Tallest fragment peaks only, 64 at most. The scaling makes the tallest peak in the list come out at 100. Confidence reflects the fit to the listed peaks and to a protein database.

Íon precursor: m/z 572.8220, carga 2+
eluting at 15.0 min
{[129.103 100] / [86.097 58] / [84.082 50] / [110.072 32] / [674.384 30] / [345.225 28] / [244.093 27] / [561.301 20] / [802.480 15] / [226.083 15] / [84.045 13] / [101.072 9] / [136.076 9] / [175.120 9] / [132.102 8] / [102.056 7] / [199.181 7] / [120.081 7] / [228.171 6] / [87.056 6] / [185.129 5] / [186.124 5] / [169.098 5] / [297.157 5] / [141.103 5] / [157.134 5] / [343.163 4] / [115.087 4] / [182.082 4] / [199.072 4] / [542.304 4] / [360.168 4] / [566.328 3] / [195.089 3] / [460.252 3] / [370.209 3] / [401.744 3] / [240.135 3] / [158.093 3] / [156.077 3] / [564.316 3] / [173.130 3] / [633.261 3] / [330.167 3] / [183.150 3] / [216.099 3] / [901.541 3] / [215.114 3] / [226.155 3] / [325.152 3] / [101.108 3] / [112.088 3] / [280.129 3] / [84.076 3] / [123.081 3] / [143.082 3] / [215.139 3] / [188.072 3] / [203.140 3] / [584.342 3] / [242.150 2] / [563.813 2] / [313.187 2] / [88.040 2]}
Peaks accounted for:
  84.045 Imm-E-H2O
  84.082 Imm-K-NH3
  86.097 Imm-L/I
  87.056 Imm-N
  88.040 Imm-D
  101.108 Imm-K
  102.056 a1
  112.088 Imm-R-NH3
  158.093 y1-NH3
  175.120 y1
  215.114 y2-NH3
  215.139 LT internal
  216.099 a2
  226.083 b2-H2O
  228.171 VK internal
  244.093 b2
  325.152 b3-H2O
  330.167 LTD internal
  343.163 b3
  345.225 y3
  401.744 y7++
  460.252 y4
  561.301 y5
  563.813 precursor-H2O++
  564.316 precursor-H2O++ iso1
  566.328 b5-H2O
  584.342 b5
  674.384 y6
  802.480 y7
  901.541 y8
Proposed peptide: ENVKLTDLGR, probability 99%
Modifications: none
Formula: C48H85N15O17
Theoretical neutral mass: 1143.6248 Da
Explained intensity: 56%
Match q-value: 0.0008
Observed mass: 1143.629 Da
Cleavage: one end was not made by the enzyme

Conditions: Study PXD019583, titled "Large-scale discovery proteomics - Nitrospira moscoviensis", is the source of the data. Sample source (organism): Nitrospira moscoviensis. Sample details: strain: M-1; genome: NZ_CP011801.1; material: cells; medium: NOB mineral salts medium with nitrite; setting: membrane bioreactor, steady state; extract: membrane protein fraction (DDM solubilised). Cleavage enzyme: chymotrypsin. The instrument was Q Exactive.